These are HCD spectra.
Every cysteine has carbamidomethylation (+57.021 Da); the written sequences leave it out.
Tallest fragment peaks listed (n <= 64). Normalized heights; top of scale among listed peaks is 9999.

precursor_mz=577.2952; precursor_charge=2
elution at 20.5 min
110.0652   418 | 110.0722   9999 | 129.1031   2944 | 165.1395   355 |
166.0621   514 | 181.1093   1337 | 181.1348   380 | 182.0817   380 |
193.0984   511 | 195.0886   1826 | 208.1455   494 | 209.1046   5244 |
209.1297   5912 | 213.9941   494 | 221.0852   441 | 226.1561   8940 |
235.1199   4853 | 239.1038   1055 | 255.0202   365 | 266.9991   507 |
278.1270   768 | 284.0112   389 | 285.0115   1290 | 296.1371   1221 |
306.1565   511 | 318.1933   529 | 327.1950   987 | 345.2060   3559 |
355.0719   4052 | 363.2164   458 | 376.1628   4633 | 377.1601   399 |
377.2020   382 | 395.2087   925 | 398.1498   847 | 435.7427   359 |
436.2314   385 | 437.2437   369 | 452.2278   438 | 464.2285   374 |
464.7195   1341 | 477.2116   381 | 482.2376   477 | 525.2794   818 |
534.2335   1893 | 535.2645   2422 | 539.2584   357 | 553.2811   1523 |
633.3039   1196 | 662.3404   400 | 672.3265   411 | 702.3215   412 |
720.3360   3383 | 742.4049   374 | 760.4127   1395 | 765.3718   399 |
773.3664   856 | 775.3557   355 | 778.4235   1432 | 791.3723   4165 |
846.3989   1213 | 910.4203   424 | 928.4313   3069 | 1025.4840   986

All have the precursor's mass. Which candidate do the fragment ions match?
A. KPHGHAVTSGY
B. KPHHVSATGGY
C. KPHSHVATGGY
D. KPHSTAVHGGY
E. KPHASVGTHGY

KPHASVGTHGY, option E.

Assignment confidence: almost certain, 99%
Peak annotations: 110.0722 Imm-H | 181.1093 int HA-CO | 182.0817 y1 | 195.0886 int HG | 208.1455 b2-H2O | 209.1046 int HA | 209.1297 b2-NH3 | 226.1561 b2 | 235.1199 int PH | 239.1038 y2 | 278.1270 int HAS-H2O | 296.1371 int HAS | 306.1565 int PHA | 345.2060 b3-H2O | 363.2164 b3 | 376.1628 y3 | 395.2087 int HASV | 464.7195 y9²⁺ | 477.2116 y4 | 534.2335 y5 | 633.3039 y6 | 702.3215 y7-H2O | 720.3360 y7 | 760.4127 b8-H2O | 773.3664 y8-H2O | 778.4235 b8 | 791.3723 y8 | 910.4203 y9-H2O | 928.4313 y9 | 1025.4840 y10